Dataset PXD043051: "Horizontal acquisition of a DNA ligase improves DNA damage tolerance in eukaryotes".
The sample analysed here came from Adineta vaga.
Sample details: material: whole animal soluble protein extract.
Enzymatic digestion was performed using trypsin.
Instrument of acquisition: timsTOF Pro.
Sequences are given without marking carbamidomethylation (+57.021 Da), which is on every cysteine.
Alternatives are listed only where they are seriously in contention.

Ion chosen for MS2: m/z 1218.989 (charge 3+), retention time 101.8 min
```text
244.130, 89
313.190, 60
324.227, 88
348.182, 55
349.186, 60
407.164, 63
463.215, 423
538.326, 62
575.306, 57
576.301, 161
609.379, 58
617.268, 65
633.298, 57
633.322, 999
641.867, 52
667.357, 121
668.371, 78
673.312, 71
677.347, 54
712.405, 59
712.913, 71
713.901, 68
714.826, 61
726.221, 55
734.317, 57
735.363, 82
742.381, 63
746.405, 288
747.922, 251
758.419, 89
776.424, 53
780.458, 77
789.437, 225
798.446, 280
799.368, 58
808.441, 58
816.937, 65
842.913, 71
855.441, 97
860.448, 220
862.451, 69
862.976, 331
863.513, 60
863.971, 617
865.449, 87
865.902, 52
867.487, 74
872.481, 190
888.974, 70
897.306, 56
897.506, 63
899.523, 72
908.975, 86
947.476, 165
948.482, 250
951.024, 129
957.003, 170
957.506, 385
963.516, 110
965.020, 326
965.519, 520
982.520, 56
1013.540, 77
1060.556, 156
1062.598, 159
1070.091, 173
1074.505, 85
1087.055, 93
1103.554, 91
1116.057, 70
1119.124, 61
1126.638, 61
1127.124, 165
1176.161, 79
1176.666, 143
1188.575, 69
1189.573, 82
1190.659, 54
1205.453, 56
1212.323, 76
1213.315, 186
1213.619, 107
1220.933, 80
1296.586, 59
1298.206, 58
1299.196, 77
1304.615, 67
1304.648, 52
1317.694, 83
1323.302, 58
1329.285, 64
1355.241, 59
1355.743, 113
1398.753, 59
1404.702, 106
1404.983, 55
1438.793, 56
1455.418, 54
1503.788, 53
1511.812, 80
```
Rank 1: ELLVYAIHTQQLVSFWPILVDELSNIGLDSNK [probable]
Fragment annotation: 244.130 [y2-NH3]; 324.227 [internal-PIL]; 348.182 [y3]; 463.215 [y4]; 538.326 [internal-PILVD]; 576.301 [y5]; 633.322 [y6]; 746.405 [y7]; 789.437 [b14-H2O^2+]; 798.446 [b14^2+]; 855.441 [y16-NH3^2+]; 860.448 [y8]; 862.976 [b15-H2O^2+]; 863.971 [y16^2+]; 947.476 [y9]; 948.482 [y17-NH3^2+]; 957.003 [y17^2+]; 957.506 [y17^2+ 13C]; 965.020 [b16^2+]; 965.519 [b16^2+ 13C]; 1013.540 [b17^2+]; 1060.556 [y10]; 1070.091 [b18^2+]; 1126.638 [b19^2+]; 1176.161 [b20^2+]; 1176.666 [b20^2+ 13C]; 1213.315 [precursor-NH3^3+]; 1298.206 [b22^2+]; 1299.196 [y23-H2O^2+]; 1304.648 [y12]; 1511.812 [b26^2+]